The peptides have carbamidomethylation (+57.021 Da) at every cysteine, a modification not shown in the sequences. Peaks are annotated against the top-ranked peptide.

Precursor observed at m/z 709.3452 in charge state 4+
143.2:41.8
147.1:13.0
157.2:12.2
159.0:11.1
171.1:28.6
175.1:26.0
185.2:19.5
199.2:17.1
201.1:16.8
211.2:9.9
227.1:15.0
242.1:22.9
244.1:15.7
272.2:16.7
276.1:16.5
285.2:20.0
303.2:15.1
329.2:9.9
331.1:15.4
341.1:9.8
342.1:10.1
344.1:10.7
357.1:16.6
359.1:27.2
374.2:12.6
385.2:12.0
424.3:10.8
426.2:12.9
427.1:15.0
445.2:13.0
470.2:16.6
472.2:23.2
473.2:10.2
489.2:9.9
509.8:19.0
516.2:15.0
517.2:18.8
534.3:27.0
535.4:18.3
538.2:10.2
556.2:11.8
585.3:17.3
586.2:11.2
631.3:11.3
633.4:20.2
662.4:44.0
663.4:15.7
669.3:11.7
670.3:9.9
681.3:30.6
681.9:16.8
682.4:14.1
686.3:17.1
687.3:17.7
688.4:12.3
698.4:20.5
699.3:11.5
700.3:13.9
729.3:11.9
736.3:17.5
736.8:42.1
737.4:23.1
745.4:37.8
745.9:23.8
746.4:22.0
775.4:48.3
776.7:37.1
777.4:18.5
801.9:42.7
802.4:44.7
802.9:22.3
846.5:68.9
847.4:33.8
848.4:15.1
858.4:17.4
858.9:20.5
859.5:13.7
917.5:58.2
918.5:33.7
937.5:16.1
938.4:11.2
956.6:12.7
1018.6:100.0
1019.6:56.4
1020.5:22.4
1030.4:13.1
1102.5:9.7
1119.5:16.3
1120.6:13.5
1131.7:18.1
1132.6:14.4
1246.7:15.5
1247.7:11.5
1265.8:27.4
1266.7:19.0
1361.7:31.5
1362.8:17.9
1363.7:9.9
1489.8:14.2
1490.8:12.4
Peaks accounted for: {"a_2": 143.2, "y_1-H2O": 157.2, "b_2": 171.1, "y_1": 175.1, "y_2-H2O": 285.2, "y_2": 303.2, "a_4": 329.2, "b_4": 357.1, "y_3": 374.2, "a_5": 489.2, "y_9²⁺": 509.8, "b_5": 517.2, "y_4": 534.3, "b_6-H2O": 556.2, "y_5": 662.4, "y_5 isotope": 663.4, "b_7-H2O": 669.3, "y_12²⁺": 681.3, "b_7": 687.3, "b_14²⁺": 737.4, "y_13²⁺": 745.4, "y_6": 775.4, "y_14²⁺": 802.4, "y_7": 846.5, "y_7 isotope": 847.4, "y_15²⁺": 858.9, "y_8": 917.5, "y_8 isotope": 918.5, "y_17²⁺": 937.5, "y_9": 1018.6, "y_9 isotope": 1019.6, "b_10-H2O or b_20²⁺": 1030.4, "b_11": 1119.5, "b_11 isotope": 1120.6, "y_10": 1131.7, "y_10 isotope": 1132.6, "y_11": 1246.7, "y_11 isotope": 1247.7, "y_12": 1361.7, "y_12 isotope": 1362.8, "y_13": 1489.8, "y_13 isotope": 1490.8}
Candidate peptides:
#1 AVN[+0.9840]ACGINCSALLQDDITAAIQCAKR (prob. 0.65)
#2 AVNACGIN[+0.9840]CSALLQDDITAAIQCAKR (prob. 0.20)
Positional isomers that this scan does not fully resolve.
From protein: Lysozyme C-2 (Lyz2, P08905)
Position in protein: 91-116
Organism: Mus musculus
Neutral mass: 2833.352 Da

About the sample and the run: The analysed material came from Mus musculus. The peptides come from proteins digested with trypsin. Fragment masses are of low resolution, good to about 0.5 m/z.